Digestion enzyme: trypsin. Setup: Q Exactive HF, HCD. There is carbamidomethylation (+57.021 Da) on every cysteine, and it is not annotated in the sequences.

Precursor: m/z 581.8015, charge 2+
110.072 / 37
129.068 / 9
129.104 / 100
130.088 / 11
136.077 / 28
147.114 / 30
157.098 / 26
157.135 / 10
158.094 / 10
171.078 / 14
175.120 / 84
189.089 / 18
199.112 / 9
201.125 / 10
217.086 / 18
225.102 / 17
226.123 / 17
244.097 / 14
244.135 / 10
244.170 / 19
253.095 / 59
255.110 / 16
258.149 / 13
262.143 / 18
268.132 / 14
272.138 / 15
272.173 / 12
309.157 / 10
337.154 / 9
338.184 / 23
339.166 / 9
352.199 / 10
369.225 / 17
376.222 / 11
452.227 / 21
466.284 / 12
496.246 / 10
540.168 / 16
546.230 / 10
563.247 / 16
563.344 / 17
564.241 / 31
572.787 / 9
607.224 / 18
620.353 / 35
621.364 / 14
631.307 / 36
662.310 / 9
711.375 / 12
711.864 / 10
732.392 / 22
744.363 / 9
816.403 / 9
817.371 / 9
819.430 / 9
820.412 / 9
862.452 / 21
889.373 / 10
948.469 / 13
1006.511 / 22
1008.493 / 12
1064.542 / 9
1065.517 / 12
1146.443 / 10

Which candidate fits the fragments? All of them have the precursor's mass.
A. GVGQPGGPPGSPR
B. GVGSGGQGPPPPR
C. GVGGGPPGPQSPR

B.

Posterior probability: 0.99
Labelled peaks:
  129.104 a2
  157.098 b2
  158.094 y1-NH3
  175.120 y1
  272.173 y2
  352.199 y3-NH3
  369.225 y3
  466.284 y4
  620.353 y6
  862.452 y9
  1006.511 y11